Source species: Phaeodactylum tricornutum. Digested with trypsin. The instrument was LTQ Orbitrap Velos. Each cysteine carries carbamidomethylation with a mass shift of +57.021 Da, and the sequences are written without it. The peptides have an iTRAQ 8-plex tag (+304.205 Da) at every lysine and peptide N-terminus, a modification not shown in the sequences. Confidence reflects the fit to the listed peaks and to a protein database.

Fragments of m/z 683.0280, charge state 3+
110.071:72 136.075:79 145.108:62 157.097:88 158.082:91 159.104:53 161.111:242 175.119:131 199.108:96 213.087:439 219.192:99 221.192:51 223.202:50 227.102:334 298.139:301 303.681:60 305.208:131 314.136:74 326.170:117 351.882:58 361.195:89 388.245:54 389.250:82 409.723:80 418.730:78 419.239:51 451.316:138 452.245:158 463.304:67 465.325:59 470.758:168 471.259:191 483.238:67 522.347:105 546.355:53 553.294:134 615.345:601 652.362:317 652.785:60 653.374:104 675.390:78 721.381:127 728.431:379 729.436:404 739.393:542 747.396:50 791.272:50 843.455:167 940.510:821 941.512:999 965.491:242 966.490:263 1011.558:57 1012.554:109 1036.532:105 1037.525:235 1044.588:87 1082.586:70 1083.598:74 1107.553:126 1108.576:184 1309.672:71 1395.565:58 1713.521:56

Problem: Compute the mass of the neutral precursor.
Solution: The calculation (m/z − 1.00728) × 3 returns 2046.062 Da.

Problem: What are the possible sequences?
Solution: M(+15.99)TVSPQ(+0.98)AAPDLPETIR
Assignment confidence: firm, 98%

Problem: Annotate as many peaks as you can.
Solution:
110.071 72 none
136.075 79 none
145.108 62 none
157.097 88 none
158.082 91 none
159.104 53 none
161.111 242 none
175.119 131 y1
199.108 96 none
213.087 439 none
219.192 99 none
221.192 51 none
223.202 50 none
227.102 334 none
298.139 301 int PQ(+0.98)A
303.681 60 none
305.208 131 none
314.136 74 int SPQ(+0.98)
326.170 117 int PDL
351.882 58 none
361.195 89 none
388.245 54 none
389.250 82 y3
409.723 80 none
418.730 78 none
419.239 51 none
451.316 138 none
452.245 158 b1
463.304 67 none
465.325 59 none
470.758 168 y8++
471.259 191 y8++ isotope
483.238 67 none
522.347 105 none
546.355 53 none
553.294 134 b2
615.345 601 y5
652.362 317 b3
652.785 60 none
653.374 104 none
675.390 78 none
721.381 127 b4-H2O
728.431 379 y6
729.436 404 none
739.393 542 b4
747.396 50 none
791.272 50 none
843.455 167 y7
940.510 821 y8
941.512 999 none
965.491 242 b6
966.490 263 b6 isotope
1011.558 57 none
1012.554 109 none
1036.532 105 b7
1037.525 235 none
1044.588 87 none
1082.586 70 y10
1083.598 74 y10 isotope
1107.553 126 b8
1108.576 184 none
1309.672 71 none
1395.565 58 none
1713.521 56 none

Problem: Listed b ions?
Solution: b1, b2, b3, b4, b6, b7 and b8.

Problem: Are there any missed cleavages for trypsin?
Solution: Missed cleavages: none.

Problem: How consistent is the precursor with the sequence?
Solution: The calculated value is m/z 683.0276, and the resulting error is +0.6 ppm.

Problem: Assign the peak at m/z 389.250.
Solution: The identity of the m/z 389.250 peak is y3: the last 3 residues (TIR), charge 1+.